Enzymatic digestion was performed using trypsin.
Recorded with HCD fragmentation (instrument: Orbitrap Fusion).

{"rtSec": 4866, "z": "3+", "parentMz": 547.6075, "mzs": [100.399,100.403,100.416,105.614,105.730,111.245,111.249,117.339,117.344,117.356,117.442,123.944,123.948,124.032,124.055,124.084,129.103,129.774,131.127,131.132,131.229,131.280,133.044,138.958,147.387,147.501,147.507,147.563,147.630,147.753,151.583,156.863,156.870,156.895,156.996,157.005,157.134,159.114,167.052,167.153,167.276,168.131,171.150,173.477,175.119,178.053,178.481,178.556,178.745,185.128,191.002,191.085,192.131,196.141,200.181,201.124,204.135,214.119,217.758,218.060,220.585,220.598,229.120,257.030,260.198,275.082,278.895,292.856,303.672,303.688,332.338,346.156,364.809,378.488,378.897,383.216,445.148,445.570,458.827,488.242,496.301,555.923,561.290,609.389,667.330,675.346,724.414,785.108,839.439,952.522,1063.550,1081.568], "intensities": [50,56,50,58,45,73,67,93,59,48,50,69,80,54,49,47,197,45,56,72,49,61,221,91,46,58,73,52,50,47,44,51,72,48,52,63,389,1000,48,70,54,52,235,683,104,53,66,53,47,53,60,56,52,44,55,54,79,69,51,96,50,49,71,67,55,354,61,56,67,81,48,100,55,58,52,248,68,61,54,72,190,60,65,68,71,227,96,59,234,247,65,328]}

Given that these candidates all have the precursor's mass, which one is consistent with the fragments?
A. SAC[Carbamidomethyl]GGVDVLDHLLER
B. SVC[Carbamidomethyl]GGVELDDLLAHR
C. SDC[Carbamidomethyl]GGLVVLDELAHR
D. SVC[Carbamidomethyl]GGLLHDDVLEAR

Best fit: B
In terms of matched b and y ions, the counts are 1 for A, 8 for B, 4 for C and 1 for D.

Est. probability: 99%
What each peak is: [(159.114, "a2"), (275.082, "int C[Carbamidomethyl]GG"), (1081.568, "y9"), (383.216, "y3"), (952.522, "y8"), (839.439, "y7"), (133.044, "immonium C(cam)"), (496.301, "y4"), (175.119, "y1"), (724.414, "y6"), (214.119, "int GGV"), (609.389, "y5"), (1063.550, "y9-H2O")]